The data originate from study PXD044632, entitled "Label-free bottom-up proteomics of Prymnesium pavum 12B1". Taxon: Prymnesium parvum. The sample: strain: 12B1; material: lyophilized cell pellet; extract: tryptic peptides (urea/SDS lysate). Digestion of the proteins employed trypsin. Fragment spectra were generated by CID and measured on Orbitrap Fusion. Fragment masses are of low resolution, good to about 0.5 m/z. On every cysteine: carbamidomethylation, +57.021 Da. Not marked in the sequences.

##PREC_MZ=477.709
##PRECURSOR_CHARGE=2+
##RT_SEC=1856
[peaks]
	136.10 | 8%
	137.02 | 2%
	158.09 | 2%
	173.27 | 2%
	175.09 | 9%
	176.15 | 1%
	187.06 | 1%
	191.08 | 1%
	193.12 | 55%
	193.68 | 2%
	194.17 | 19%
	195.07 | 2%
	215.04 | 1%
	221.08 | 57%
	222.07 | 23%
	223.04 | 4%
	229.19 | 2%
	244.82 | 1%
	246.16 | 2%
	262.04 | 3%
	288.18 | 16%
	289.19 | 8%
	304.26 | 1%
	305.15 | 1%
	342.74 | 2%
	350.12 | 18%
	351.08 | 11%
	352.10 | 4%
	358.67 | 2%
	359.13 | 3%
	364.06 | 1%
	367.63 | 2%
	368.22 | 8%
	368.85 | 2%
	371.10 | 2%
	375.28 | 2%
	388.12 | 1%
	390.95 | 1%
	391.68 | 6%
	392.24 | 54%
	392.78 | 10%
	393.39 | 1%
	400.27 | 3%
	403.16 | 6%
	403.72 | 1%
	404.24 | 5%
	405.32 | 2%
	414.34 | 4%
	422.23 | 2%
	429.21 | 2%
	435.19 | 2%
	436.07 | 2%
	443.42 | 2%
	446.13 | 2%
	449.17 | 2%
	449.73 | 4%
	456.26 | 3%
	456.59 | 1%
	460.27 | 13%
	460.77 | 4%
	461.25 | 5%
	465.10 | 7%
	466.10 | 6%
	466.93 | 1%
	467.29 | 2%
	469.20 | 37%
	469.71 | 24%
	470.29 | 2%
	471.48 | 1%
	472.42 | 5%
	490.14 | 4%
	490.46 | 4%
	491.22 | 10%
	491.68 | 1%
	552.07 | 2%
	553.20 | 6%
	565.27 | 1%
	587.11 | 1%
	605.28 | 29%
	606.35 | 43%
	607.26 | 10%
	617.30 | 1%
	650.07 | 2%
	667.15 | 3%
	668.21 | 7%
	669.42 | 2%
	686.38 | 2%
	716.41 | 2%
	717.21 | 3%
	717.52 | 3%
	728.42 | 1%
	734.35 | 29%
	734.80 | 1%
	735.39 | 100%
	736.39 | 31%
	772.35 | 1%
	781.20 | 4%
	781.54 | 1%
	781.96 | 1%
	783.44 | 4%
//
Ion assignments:
  175.09 y1+
  288.18 y2+
  403.16 y3+
  605.28 y5+
  734.35 y6+
  367.63 y6++
  449.17 y7++
  221.08 b2+
  350.12 b3+
  465.10 b4+
  667.15 b6+
  158.09 y1-NH3+
  193.12 a2+
  136.10 imm(Y)
Ranked matches:
* GYEDSDLR 0.99
Elemental formula: C39H59N11O17 | Cleavages seen: 7 of 7 | From protein: NAD-dependent epimerase/dehydratase domain-containing protein (AB1Y20_002882, A0AB34J9V3) | Residues: 316-323 | Order not fixed by the main ion series: none